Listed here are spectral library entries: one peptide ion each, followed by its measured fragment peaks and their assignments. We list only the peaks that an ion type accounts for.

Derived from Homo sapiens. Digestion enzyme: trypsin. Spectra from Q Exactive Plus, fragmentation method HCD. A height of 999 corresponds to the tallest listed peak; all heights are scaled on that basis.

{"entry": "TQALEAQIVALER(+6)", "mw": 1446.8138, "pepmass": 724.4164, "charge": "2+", "masses": [181.140,202.119,212.103,213.087,230.114,284.126,301.151,310.182,313.188,414.234,423.267,494.303,593.375,706.461,834.517,905.554,1034.595,1147.680,1218.717], "heights": [152,75,143,73,999,62,741,54,72,84,58,201,217,242,338,685,866,567,916], "annotation": ["y1+","a2+","b2-H2O+","b2-NH3+","b2+","b3-NH3+","b3+","y2+","int QAL","b4+","y3+","y4+","y5+","y6+","y7+","y8+","y9+","y10+","y11+"]}
Confidence: 0.99

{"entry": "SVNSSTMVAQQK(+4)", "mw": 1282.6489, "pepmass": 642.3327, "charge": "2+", "masses": [151.138,157.062,159.113,174.087,175.072,184.071,187.108,202.082,214.118,261.186,262.169,279.196,301.151,388.182,389.246,390.232,407.255,478.292,540.773,577.361,708.404,809.446,896.486,983.510,1080.531,1097.546], "heights": [46,50,999,58,48,27,365,143,40,29,56,111,75,31,85,75,52,256,38,150,134,189,202,163,83,243], "annotation": ["y1+","int SS-H2O","a2+","int NS-CO","int SS","int NS-H2O","b2+","int NS","int VN","y2-H2O+","y2-NH3+","y2+","b3+","b4+","y3-H2O+","y3-NH3+","y3+","y4+","y10-NH3++","y5+","y6+","y7+","y8+","y9+","y10-NH3+","y10+"]}
Confidence: 0.99

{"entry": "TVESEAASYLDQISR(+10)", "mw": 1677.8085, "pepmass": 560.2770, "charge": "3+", "masses": [173.129,183.114,185.128,189.088,199.071,201.088,201.123,217.081,223.108,229.119,230.114,244.093,248.151,249.160,251.103,270.109,272.159,277.155,288.119,312.156,328.114,330.167,346.126,357.180,359.157,371.210,385.244,495.288,496.278,513.303,528.230,546.243,599.266,611.301,617.280,628.330,670.305,688.317,723.403,724.395,741.414,757.339,775.349,904.479,920.407,973.502,991.512,1062.547,1115.578,1133.579], "heights": [829,24,144,36,74,54,283,84,162,78,19,122,21,83,70,30,216,26,104,30,128,67,41,57,30,18,202,56,87,450,61,44,110,67,70,999,47,46,44,25,598,78,46,198,24,27,220,78,22,59], "annotation": ["a2+","b2-H2O+","y1+","int ES-CO","int ES-H2O","int EA","b2+","int ES","int SY-CO","int VE","int AAS","int DQ","y4-H2O++","int YL-CO","int SY","int SEA-H2O","y2+","int YL","int SEA","b3-H2O+","int ESE-H2O","b3+","int ESE","int LDQ","int SEAA","y6++","y3+","y4-H2O+","y4-NH3+","y4+","b5-H2O+","b5+","b6-H2O+","y5-NH3+","b6+","y5+","b7-H2O+","b7+","y6-H2O+","y6-NH3+","y6+","b8-H2O+","b8+","y7+","b9-H2O+","y8-H2O+","y8+","y9+","y10-H2O+","y10+"]}
Confidence: 0.99

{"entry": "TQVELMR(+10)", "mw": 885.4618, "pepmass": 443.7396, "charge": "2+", "masses": [101.071,102.055,104.053,185.128,202.119,212.103,213.087,230.114,316.169,329.182,384.208,429.252,540.285,558.294,657.363,768.396,785.422], "heights": [96,92,22,254,51,98,28,498,84,43,141,212,56,433,999,181,73], "annotation": ["imm. Q","imm. E","imm. M","y1+","a2+","b2-H2O+","b2-NH3+","b2+","y2+","b3+","y6-H2O++","y3+","y4-H2O+","y4+","y5+","y6-NH3+","y6+"]}
Confidence: 0.99

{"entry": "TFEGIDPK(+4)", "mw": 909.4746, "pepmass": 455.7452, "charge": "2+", "masses": [102.055,120.081,133.128,134.112,151.138,171.113,187.072,221.129,230.180,231.114,248.191,249.124,277.119,334.140,363.218,378.163,415.184,435.189,533.324,644.360,662.367,809.436], "heights": [25,177,82,19,107,15,21,999,103,12,954,203,42,17,36,19,47,15,121,25,235,40], "annotation": ["imm. E","imm. F","y1-H2O+","y1-NH3+","y1+","int GI","int EG","a2+","y2-H2O+","b2-H2O+","y2+","b2+","int FE","int FEG","y3+","b3+","int EGID","b4+","y5+","y6-H2O+","y6+","y7+"]}
Confidence: 0.99